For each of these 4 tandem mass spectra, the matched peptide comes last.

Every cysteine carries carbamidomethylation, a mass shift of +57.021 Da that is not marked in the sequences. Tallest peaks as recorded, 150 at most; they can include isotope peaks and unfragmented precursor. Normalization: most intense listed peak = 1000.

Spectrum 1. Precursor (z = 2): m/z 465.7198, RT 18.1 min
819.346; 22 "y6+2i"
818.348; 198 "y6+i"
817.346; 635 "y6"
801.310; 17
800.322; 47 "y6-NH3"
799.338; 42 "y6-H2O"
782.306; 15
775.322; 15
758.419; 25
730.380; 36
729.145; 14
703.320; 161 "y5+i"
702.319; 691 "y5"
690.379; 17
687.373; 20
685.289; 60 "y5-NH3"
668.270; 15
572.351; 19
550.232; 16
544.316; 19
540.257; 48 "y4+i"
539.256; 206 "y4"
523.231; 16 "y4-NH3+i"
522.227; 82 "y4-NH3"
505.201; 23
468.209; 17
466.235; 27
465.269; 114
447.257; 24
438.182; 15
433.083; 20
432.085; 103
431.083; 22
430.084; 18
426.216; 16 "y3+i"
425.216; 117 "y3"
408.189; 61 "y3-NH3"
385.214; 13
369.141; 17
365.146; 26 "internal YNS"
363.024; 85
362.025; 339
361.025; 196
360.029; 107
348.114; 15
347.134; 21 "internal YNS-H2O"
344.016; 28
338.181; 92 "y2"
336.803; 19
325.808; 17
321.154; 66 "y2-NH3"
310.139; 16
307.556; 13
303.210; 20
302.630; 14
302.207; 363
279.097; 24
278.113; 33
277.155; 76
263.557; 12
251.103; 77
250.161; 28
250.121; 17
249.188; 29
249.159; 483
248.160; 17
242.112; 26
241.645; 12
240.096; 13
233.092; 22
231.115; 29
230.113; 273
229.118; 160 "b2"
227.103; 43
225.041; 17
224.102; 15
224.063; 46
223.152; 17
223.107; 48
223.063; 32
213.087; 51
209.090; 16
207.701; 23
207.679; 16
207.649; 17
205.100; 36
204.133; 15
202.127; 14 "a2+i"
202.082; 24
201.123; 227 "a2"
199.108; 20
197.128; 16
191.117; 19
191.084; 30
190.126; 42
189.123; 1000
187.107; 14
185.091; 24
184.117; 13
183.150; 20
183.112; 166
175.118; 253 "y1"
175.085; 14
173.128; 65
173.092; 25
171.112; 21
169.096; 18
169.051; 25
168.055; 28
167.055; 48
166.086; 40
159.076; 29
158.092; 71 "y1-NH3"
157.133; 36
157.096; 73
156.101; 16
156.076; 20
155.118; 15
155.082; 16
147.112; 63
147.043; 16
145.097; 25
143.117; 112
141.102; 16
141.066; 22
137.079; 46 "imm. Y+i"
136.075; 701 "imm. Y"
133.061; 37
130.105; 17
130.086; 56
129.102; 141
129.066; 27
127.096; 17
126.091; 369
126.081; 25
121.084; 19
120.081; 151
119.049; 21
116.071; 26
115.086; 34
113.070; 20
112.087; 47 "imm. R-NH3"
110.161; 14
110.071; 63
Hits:
#1 IDYNSYR, probability 0.99
Mods: none
Calculated monoisotopic mass: 929.4243 Da
Intensity explained: 38%
Residues the ladder does not order: none

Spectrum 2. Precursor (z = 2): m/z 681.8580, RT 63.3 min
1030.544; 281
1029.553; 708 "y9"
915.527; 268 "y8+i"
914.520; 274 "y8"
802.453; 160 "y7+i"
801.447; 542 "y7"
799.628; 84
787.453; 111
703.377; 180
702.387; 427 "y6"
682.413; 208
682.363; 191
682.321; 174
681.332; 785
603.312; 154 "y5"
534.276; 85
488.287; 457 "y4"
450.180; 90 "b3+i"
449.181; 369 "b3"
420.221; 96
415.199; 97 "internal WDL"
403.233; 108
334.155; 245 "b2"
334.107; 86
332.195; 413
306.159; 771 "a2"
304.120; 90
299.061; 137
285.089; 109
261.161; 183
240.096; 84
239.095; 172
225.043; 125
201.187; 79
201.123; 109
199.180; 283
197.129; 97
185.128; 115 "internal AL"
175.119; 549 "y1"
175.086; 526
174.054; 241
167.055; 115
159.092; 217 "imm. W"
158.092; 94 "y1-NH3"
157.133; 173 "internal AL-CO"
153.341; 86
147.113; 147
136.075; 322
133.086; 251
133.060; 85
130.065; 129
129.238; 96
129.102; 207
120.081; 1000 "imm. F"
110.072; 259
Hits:
#1 FWDLVVDALER, probability 0.99
Mods: none
Calculated monoisotopic mass: 1361.6980 Da
Intensity explained: 50%
Residues the ladder does not order: F1-W2, A8-E10

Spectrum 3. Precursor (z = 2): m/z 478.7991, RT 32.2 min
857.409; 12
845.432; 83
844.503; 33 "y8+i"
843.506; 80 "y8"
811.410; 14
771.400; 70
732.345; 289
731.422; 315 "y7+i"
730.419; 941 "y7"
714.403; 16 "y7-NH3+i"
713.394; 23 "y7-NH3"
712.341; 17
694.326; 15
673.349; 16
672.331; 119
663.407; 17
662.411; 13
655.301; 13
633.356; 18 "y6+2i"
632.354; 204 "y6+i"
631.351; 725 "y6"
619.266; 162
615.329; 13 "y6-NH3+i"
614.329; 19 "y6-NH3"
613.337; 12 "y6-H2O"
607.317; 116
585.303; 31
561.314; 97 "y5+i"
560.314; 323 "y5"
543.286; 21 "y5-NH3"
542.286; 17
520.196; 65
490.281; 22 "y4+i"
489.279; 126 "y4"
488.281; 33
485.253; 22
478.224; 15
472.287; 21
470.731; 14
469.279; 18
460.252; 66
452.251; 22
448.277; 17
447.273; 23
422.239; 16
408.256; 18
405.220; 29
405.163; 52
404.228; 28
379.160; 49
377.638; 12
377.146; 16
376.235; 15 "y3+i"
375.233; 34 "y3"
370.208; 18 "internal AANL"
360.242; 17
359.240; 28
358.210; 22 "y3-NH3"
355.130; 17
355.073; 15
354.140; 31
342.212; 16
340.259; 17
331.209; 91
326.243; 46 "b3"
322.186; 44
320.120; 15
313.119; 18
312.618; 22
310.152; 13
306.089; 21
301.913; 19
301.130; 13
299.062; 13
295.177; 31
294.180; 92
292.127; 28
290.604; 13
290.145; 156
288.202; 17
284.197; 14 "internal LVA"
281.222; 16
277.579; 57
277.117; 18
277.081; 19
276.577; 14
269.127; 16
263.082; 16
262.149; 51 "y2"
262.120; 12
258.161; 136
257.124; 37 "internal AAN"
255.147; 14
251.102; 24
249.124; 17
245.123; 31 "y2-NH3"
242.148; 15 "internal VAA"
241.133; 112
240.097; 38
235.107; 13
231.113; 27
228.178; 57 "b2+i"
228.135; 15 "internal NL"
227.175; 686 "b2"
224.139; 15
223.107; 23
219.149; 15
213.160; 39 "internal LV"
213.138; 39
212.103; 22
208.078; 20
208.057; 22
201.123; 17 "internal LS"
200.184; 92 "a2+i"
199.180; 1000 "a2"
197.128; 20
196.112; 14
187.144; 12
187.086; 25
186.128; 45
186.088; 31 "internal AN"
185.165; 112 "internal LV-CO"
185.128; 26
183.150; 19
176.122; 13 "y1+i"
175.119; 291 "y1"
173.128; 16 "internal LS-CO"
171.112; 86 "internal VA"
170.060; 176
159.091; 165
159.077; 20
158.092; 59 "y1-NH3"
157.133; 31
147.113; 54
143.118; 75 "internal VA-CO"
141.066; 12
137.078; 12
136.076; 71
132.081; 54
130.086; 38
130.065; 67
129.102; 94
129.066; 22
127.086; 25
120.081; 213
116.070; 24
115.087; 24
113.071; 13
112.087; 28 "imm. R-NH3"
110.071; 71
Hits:
#1 LLVAANLSR, probability 0.99
Mods: none
Calculated monoisotopic mass: 955.5815 Da
Intensity explained: 58%
Residues the ladder does not order: none

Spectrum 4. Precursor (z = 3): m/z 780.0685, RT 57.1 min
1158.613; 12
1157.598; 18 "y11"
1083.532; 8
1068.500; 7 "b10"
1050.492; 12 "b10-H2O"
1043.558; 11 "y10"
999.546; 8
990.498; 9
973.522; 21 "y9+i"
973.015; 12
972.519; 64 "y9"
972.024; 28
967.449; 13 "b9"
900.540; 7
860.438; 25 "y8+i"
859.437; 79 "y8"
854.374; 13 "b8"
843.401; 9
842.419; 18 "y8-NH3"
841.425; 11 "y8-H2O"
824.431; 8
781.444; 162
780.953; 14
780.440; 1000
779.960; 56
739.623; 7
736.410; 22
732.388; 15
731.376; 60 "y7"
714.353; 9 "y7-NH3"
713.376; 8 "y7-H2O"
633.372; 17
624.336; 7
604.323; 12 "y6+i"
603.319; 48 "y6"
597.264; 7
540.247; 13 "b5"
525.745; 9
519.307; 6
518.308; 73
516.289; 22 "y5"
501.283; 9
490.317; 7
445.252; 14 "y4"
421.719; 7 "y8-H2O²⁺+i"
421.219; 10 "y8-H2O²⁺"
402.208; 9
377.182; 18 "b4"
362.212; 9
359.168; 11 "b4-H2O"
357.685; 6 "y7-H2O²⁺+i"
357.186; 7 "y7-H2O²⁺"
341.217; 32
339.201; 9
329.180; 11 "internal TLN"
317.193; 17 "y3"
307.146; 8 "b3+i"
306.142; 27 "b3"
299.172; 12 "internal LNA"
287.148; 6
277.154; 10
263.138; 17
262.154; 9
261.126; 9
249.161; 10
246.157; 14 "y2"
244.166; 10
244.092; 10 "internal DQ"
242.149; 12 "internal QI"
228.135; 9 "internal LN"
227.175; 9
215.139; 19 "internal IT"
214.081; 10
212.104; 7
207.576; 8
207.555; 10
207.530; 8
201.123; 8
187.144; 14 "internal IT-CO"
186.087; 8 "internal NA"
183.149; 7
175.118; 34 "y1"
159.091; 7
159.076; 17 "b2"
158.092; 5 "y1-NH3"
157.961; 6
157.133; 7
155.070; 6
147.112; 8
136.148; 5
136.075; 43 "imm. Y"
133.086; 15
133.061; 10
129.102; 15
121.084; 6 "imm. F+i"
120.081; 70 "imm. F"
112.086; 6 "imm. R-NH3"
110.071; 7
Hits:
#1 TGFAYADQITLNALQQSAQAAR, probability 0.99
Mods: none
Calculated monoisotopic mass: 2337.1713 Da
Intensity explained: 33%
Residues the ladder does not order: T1-G2, A6-Q8

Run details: The protease used was trypsin. The instrument in this experiment was Q Exactive; ions were fragmented by HCD.